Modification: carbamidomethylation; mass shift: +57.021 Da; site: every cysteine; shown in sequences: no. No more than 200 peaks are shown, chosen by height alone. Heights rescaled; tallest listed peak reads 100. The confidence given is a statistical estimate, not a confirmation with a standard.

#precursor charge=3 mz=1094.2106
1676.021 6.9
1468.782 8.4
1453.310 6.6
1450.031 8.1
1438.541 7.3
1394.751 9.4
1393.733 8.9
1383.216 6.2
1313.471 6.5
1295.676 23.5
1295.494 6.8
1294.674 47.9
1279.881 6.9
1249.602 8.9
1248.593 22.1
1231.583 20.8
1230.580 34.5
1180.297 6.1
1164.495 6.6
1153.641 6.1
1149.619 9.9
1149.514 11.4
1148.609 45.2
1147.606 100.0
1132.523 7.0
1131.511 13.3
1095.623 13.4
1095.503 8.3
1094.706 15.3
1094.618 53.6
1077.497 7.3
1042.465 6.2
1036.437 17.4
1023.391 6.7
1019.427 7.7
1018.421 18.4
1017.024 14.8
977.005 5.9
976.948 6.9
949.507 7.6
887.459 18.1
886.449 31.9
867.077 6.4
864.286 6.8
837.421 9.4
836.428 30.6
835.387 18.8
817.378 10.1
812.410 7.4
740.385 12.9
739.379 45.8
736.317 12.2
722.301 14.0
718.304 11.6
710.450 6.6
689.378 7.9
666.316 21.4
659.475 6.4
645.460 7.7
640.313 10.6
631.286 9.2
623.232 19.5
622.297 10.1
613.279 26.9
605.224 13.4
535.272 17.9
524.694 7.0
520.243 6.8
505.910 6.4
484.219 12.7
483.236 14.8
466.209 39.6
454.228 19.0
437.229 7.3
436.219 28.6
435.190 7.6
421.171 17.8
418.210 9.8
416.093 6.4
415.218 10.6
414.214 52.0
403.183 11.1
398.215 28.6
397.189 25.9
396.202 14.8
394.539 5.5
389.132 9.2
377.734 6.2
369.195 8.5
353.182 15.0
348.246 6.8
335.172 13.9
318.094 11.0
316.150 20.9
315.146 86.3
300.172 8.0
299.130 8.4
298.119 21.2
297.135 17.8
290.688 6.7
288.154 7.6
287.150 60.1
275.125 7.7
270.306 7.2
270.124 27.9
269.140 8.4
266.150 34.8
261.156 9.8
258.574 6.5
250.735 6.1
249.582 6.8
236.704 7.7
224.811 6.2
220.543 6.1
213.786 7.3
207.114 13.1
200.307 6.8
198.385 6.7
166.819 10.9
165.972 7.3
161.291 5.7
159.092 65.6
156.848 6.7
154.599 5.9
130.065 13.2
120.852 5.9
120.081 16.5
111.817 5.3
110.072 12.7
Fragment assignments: 261.156 [y2 +NK], 398.215 [y3 +H], 535.272 [y4 +H], 666.316 [y5 +M], 836.428 [y7 +GI], 949.507 [y8 +L], 1147.606 [y10 +PT], 1294.674 [y11 +F], 1393.733 [y12 +V], 1017.024 [y18^2], 315.146 [b2 +QW], 414.214 [b3 +V], 1036.437 [b9], 1149.514 [b10 +I], 1248.593 [b11 +V], 297.135 [b2-H2O], 298.119 [b2-NH3], 396.202 [b3-H2O], 397.189 [b3-NH3], 483.236 [b4-H2O], 484.219 [b4-NH3], 631.286 [b5-NH3], 1018.421 [b9-H2O], 1131.511 [b10-H2O], 1230.580 [b11-H2O], 287.150 [a2], 266.150 [int PPA], 275.125 [int HH], 316.150 [int SDI], 318.094 [int DSD], 353.182 [int PPAS], 389.132 [int ADSD], 415.218 [int SDIV], 421.171 [int SFAD], 454.228 [int PPAST], 640.313 [int PPASTW], 110.072 [H immonium], 120.081 [F immonium], 159.092 [W immonium], 288.154 [a2 M+1], 1019.427 [b9-H2O M+1], 1132.523 [b10-H2O M+1], 1148.609 [y10 M+1], 1149.619 [y10 M+2], 1231.583 [b11-H2O M+1], 1249.602 [b11 M+1], 1295.676 [y11 M+1]
Proposed peptides: {"QWVSFADSDIVPPASTWVFPTLGIMHHNK": "99%"}
Modifications: none
Chemical formula: C153H222N38O41S
Theoretical neutral mass: 3279.6175 Da
Explained intensity: 55%
Protein: Elongation factor 1-gamma (EEF1G, P26641)
Protein's organism: Homo sapiens
Measured neutral mass: 3279.610 Da

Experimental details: The sample under study is from Homo sapiens. Sample conditions: clinical group: histologically normal; time: adult; material: monocytes; extract: basic reversed-phase peptide fractionation; method: basic reversed-phase fractionation, LTQ Orbitrap Velos; fraction: 03. Acquired with HCD fragmentation.